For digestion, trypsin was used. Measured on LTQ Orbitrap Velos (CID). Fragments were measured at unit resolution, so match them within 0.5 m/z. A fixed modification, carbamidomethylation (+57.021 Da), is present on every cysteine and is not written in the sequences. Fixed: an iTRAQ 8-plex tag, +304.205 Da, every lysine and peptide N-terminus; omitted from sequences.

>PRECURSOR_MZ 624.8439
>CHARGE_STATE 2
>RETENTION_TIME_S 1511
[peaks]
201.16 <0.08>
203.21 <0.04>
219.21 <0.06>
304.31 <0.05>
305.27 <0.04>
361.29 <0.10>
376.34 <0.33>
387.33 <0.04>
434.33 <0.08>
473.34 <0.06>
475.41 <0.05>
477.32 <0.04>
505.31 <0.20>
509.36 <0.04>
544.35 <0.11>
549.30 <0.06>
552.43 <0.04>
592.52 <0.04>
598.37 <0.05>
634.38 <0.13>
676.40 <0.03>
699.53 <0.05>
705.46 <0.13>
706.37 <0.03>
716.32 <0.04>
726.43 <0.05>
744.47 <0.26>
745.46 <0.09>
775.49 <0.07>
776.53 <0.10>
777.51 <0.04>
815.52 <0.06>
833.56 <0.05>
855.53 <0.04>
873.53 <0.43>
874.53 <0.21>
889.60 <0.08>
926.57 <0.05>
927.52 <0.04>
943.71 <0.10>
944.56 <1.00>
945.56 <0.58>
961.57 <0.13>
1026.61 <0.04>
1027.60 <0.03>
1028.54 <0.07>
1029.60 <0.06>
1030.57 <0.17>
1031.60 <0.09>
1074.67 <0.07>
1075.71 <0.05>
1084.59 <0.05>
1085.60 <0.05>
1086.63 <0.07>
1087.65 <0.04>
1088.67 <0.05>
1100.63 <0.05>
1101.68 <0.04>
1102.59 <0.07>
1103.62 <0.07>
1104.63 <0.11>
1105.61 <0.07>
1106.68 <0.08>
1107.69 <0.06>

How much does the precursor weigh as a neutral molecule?
Result 1247.673 Da; calc: (m/z − 1.00728) × 2.

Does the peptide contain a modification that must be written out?
No modification to report.

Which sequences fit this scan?
1. AEEAAGQLR (0.99)

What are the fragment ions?
944.56 b7-NH3+ | 945.56 b7-NH3+ isotope | 873.53 y8+ | 376.34 b1+ | 744.47 y7+ | 874.53 y8+ isotope | 505.31 b2+ | 705.46 b4+ | 634.38 b3+ | 961.57 b7+ | 544.35 y5+ | 776.53 b5+ | 745.46 y7+ isotope | 1074.67 b8+ | 815.52 b6-H2O+ | 473.34 y4+ | 598.37 y6-NH3+ | 1075.71 b8+ isotope | 833.56 b6+ | 726.43 y7-H2O+ | 855.53 y8-H2O+ | 477.32 a2+ | 777.51 b5+ isotope | 706.37 b4+ isotope

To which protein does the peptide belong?
Retinol dehydrogenase 14 (Rdh14, A6HAN7, Rattus norvegicus), residues 81 to 89.

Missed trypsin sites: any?
No, none.

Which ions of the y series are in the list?
y4, y5, y7 and y8.